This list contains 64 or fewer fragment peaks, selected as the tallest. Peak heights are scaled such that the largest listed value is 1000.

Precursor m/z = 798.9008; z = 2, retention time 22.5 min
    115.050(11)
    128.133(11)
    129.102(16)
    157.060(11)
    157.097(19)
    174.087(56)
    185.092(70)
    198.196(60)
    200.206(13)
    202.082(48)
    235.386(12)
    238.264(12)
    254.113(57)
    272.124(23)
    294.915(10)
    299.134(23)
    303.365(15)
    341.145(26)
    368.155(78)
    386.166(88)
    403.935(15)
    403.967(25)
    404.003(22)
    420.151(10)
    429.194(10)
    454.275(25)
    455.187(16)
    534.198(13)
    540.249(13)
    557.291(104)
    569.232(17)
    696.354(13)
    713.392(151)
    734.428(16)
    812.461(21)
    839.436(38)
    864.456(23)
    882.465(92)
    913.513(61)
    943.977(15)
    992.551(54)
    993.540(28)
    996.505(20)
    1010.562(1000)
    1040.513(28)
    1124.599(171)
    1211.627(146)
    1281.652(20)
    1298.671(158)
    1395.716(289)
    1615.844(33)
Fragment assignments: y(5) = 557.291; y(6) +R = 713.392; y(7) +V = 812.461; y(8) +T = 913.513; y(9) +P = 1010.562; y(10) +N = 1124.599; y(11) +S = 1211.627; y(12) +S = 1298.671; y(13) +P = 1395.716; b(2) +NS = 202.082; b(3) +P = 299.134; b(4) +S = 386.166; b(10) = 1040.513; y(1)-H2O = 129.102; y(9)-H2O = 992.551; y(9)-NH3 = 993.540; y(12)-NH3 = 1281.652; b(4)-H2O = 368.155; b(5)-H2O = 455.187; b(6)-H2O = 569.232; a(2) = 174.087; int. SP-CO = 157.097; int. SP = 185.092; int. SPS-H2O = 254.113; int. SPS = 272.124; int. PTVR = 454.275
ID: NSPSSNPTVRPPSEK 99%
Elemental formula: C66H109N21O25 | Calculated mass: 1595.7903 Da | Bond coverage: 9 of 14 | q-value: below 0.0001 | Source protein: Adenylyl cyclase-associated protein (G4LVI8) | Location: 304-318 | Neutral mass: 1595.787 Da | Stretches of unproven order: N1-S2, P11-K15

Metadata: Sample from Schistosoma mansoni. Conditions of this sample: material: esophageal fragment of adult worm; time: adult, 45 days after mouse infection. Peptides were produced with trypsin as the protease. The mass spectrometer was Q Exactive HF.